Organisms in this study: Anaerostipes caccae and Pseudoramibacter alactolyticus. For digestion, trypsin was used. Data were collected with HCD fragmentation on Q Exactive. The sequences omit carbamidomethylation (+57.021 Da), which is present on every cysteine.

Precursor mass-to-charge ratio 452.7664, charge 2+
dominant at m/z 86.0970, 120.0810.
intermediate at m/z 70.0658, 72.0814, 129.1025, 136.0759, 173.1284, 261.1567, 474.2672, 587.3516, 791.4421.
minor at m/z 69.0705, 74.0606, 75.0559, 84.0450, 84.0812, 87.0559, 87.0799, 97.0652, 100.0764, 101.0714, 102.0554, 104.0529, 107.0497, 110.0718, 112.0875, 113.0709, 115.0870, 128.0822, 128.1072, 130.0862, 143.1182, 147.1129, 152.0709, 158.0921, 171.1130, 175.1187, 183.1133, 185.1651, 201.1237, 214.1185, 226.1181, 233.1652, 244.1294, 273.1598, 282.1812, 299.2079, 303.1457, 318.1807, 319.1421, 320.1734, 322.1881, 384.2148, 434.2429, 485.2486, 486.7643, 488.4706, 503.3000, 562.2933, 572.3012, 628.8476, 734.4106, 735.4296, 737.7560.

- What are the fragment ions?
  147.1129 y1
261.1567 y2
474.2672 y5
587.3516 y6
791.4421 y8
171.1130 b2
318.1807 b3
129.1025 y1-H2O
130.0862 y1-NH3
244.1294 y2-NH3
143.1182 a2
214.1185 int(VN)
72.0814 imm(V)
84.0812 imm(K-NH3)
86.0970 imm(L/I)
87.0559 imm(N)
120.0810 imm(F)

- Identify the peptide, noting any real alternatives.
  1. IGFLGGVNK (0.99)

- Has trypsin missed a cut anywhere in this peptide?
  Missed cleavages: none.

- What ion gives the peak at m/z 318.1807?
  The ion at m/z 318.1807 is b3, corresponding to the first 3 residues (IGF), charge 1+.

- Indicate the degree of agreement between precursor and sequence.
  Since the calculated m/z is 452.7662, the error works out to +0.5 ppm.

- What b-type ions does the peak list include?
  b2 and b3.